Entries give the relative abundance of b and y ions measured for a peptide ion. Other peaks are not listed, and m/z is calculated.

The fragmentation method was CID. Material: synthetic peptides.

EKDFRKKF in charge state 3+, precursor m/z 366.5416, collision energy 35
166.086 44 y1
258.145 11 b2
289.692 33 y4++
294.181 11 y2
363.227 67 y5++
373.172 100 b3
420.740 11 y6++
466.769 56 b7++
578.377 22 y4

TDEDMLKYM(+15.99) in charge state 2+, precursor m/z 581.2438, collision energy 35
166.053 7 y1
217.082 27 b2
329.117 51 y2
346.124 14 b3
351.172 2 y5++
417.189 2 b7++
457.212 100 y3
461.151 30 b4
473.206 10 y7++
498.721 12 b8++
530.720 5 y8++
570.296 93 y4
592.192 20 b5
701.336 38 y5
705.276 59 b6
816.363 46 y6
833.371 21 b7
945.406 52 y7
996.434 18 b8
1060.433 3 y8

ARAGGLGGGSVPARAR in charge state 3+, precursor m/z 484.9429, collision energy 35
175.119 7 y1
201.632 1 y3++
228.146 7 b2
246.156 3 y2
285.677 42 y5++
299.183 3 b3
320.680 2 b8++
335.211 11 y6++
349.191 3 b9++
356.204 3 b4
378.727 8 y7++
392.707 7 b10++
402.257 1 y3
407.238 3 y8++
413.226 8 b5
435.749 5 y9++
442.241 4 b11++
464.260 15 y10++
473.294 40 y4
520.802 3 y11++
526.310 8 b6
549.312 7 y12++
570.347 70 y5
577.823 30 y13++
583.331 8 b7
604.336 28 b14++
613.342 100 y14++
640.353 21 b8
669.415 5 y6
697.374 12 b9
756.448 4 y7
784.406 34 b10
883.474 14 b11

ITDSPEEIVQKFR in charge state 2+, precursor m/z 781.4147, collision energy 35
322.187 8 y2
417.198 4 b4
450.282 9 y3
524.793 1 y8++
573.319 34 y9++
578.341 16 y4
616.835 100 y10++
643.293 2 b6
674.349 35 y11++
677.409 19 y5
724.873 29 y12++
772.336 39 b7
790.493 14 y6
885.420 4 b8
919.536 13 y7
984.488 3 b9
1048.579 7 y8
1112.547 3 b10
1145.631 37 y9
1232.663 5 y10
1240.642 2 b11
1347.690 7 y11
1387.710 4 b12

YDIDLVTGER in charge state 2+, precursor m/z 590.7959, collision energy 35
175.119 5 y1
279.098 28 b2
304.162 6 y2
361.183 38 y3
392.182 16 b3
395.209 2 y7++
451.751 10 y8++
462.231 100 y4
507.209 36 b4
509.264 6 y9++
561.299 93 y5
620.293 30 b5
674.383 47 y6
719.361 38 b6
789.410 79 y7
820.409 15 b7
877.430 3 b8
902.494 64 y8
1006.473 7 b9
1017.521 7 y9

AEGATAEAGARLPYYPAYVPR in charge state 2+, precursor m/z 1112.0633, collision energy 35
534.303 2 y4
605.341 2 y5
630.273 2 b7
679.839 2 b14++
697.883 2 y11++
701.310 2 b8
702.393 18 y6
733.401 2 y12++
761.912 3 y13++
797.430 51 y14++
845.415 2 b17++
861.952 4 y15++
865.457 8 y7
897.470 5 y16++
926.947 2 b18++
947.994 4 y17++
976.481 2 b19++
983.513 4 y18++
985.470 17 b11
1012.023 100 y19++
1025.007 3 b20++
1028.520 4 y8
1076.545 4 y20++
1098.554 8 b12
1125.573 49 y9
1195.607 1 b13
1238.657 28 y10
1358.670 8 b14
1521.733 18 b15
1522.817 3 y13
1593.854 1 y14
1689.823 4 b17
1852.886 5 b18
1951.955 18 b19

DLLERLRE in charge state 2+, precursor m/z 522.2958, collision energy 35
229.118 4 b2
287.177 11 y4++
304.162 1 y2
342.202 2 b3
408.240 4 y6++
417.246 3 y3
448.769 13 b7++
464.782 100 y7++
627.346 2 b5
740.430 2 b6

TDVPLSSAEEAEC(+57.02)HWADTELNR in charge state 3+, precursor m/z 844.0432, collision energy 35
316.150 3 b3
613.319 1 b6
632.336 1 y5
700.351 1 b7
715.810 2 y11++
747.363 1 y6
751.328 2 y12++
815.849 2 y13++
818.400 2 y7
880.371 2 y14++
915.889 2 y15++
959.405 6 y16++
1002.921 11 y17++
1004.480 6 y8
1059.463 5 y18++
1107.990 100 y19++
1141.538 1 y9
1157.524 7 y20++
1501.649 1 y12

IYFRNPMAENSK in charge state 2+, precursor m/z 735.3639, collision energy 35
234.145 7 y2
277.155 7 b2
348.188 30 y3
424.223 11 b3
461.734 4 b7++
477.230 19 y4
523.756 7 y9++
548.267 41 y5
561.774 7 b9++
580.324 33 b4
597.290 26 y10++
618.795 7 b10++
662.311 30 b11++
678.822 37 y11++
679.308 15 y6
694.367 100 b5
776.361 37 y7
791.420 4 b6
890.404 22 y8
922.460 59 b7
993.497 70 b8
1046.505 7 y9
1122.540 78 b9
1193.573 15 y10
1236.583 30 b10
1323.615 33 b11

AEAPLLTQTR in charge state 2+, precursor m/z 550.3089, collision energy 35
175.119 1 y1
201.087 15 b2
272.124 16 b3
276.167 5 y2
369.177 1 b4
404.225 8 y3
414.751 100 y7++
450.269 78 y8++
482.261 6 b5
505.273 28 y4
514.790 1 y9++
595.345 19 b6
618.357 12 y5
696.393 10 b7
731.441 4 y6
824.451 5 b8
828.494 62 y7
899.531 17 y8
925.499 2 b9